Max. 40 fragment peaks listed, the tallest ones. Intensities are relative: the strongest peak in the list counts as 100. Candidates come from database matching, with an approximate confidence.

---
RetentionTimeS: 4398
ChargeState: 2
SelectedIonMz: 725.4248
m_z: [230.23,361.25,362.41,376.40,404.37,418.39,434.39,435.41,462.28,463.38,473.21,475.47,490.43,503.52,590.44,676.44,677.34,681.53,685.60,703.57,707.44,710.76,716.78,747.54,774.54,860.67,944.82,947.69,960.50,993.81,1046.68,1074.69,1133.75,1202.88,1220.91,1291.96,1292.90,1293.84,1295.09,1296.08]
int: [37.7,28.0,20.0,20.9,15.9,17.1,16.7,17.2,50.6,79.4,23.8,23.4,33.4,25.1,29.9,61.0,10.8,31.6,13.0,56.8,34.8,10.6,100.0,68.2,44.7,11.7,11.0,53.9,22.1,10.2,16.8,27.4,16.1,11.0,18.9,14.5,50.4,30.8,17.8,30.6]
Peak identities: y1+ 376.40, b2+ 404.37, a3+ 475.47, y2+ 490.43, b3+ 503.52, b4+ 590.44, y3+ 676.44, y3+ isotope 677.34, b5-H2O+ 685.60, b5+ 703.57, precursor-H2O++ 716.78, y4+ 747.54, b6+ 774.54, y5+ 860.67, y6+ 947.69, b7+ 960.50, y7+ 1046.68, b8+ 1074.69, y8+ 1133.75
Rank 1: (tmt)-SSVSLAWNK(tmt)
ID confidence: 0.99
Share of listed intensity explained: 54%
Backbone bonds with an ion: 8 of 8
Protein match: Titin (Ttn, A2ASS6)
Protein positions: 26806-26814
Protein's organism: Mus musculus
Precursor neutral mass: 1448.835 Da
Order taken from the database: none

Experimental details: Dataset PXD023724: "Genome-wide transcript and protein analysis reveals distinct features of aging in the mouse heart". The biological material was derived from Mus musculus. Sample conditions: strain: Diversity Outbred; material: heart; mixed in run: 10 mice of ages 6, 12 and 18 months, both sexes. Cleaved with trypsin. Mass spectrometer Orbitrap Fusion, fragmentation CID. Fragment m/z values are accurate only to about 0.5.